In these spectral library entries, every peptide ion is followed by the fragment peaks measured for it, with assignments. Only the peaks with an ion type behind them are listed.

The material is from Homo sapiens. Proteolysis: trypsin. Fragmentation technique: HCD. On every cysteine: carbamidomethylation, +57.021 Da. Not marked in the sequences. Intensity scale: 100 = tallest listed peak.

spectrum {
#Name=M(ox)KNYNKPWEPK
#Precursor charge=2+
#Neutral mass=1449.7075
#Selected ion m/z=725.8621
129.1024 50 "y1-H2O"
130.0865 5 "y1-NH3"
136.0758 9 "immonium Y"
147.1128 18 "y1"
212.1393 24 "b2-CH4SO"
226.1549 22 "y2-H2O"
243.1447 4 "internal-KN"
244.1655 100 "y2"
250.1183 4 "internal-NY-CO"
256.1440 5 "internal-PW-CO"
259.1105 3 "b2-NH3"
276.1375 16 "b2"
278.1133 6 "internal-NY"
284.1388 11 "internal-PW"
326.1818 7 "b3-CH4SO"
355.1972 24 "y3-H2O"
373.2096 3 "y3"
390.1801 9 "b3"
406.2080 2 "internal-KNY"
413.1814 23 "internal-PWE"
489.2467 3 "b4-CH4SO"
525.2504 3 "a4"
541.2777 6 "y4-H2O"
553.2443 5 "b4"
559.2880 3 "y4"
588.2960 5 "y9²⁺"
603.2918 4 "b5-CH4SO"
652.3481 4 "y10²⁺"
656.3400 42 "y5"
667.2892 3 "b5"
693.8613 20 "p-CH4SO²⁺"
717.3508 4 "p-NH3²⁺"
731.3836 8 "b6-CH4SO"
784.4348 8 "y6"
795.3813 6 "b6"
898.4810 11 "y7"
1014.5208 3 "b8-CH4SO"
1061.5399 13 "y8"
1143.5571 19 "b9-CH4SO"
1158.5580 4 "y9-NH3"
1175.5839 20 "y9"
1207.5568 8 "b9"
}
Conf.: 99%